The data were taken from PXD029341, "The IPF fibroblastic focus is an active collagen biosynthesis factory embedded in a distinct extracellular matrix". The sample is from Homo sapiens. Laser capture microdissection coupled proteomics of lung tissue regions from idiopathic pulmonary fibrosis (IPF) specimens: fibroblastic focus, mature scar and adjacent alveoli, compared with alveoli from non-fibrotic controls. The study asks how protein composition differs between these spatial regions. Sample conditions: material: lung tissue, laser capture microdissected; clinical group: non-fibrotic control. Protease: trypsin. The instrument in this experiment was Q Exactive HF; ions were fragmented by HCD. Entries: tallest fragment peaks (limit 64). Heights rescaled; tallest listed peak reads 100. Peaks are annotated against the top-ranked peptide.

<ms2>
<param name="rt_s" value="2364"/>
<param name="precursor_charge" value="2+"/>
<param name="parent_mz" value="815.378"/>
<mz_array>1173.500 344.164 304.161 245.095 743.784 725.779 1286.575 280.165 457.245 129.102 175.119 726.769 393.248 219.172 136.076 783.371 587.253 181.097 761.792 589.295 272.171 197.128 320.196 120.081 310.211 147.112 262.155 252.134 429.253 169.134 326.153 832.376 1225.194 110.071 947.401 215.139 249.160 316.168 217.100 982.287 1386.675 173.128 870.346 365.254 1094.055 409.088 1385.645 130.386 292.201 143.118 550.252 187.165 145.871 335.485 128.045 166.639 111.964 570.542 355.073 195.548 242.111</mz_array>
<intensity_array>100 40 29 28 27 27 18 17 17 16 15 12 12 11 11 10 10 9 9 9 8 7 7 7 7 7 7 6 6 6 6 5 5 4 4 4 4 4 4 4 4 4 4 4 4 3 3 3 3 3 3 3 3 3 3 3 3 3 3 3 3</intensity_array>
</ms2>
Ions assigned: 175.119: y1 +R | 304.161: y2 +E | 589.295: y5 +VAD | 832.376: y7 +QD | 947.401: y8 +D | 1173.500: y10 +PE | 587.253: y10²⁺ | 1286.575: y11 +L | 1385.645: y12 +V | 245.095: b2 +M[Oxidation]P | 344.164: b3 +V | 457.245: b4 +L | 181.097: b2-CH4SO | 280.165: b3-CH4SO | 326.153: b3-H2O | 393.248: b4-CH4SO | 217.100: a2 | 316.168: a3 | 429.253: a4 | 783.371: parent-CH4SO²⁺ | 169.134: int PV-CO | 197.128: int PV | 310.211: int PVL
Leading candidate: M[Oxidation]PVLPEDQDVADER
Estimated confidence: 99%
Next best: n/a
Molecular formula: C67H108N18O27S; Matched intensity: 60%; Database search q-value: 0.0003; Source protein: Phospholipid-transporting ATPase ABCA3 (ABCA3, Q99758); Taxon: Homo sapiens; Residues whose order the peaks leave open: M1-P2, P5-E6, Q8-D9, V10-D12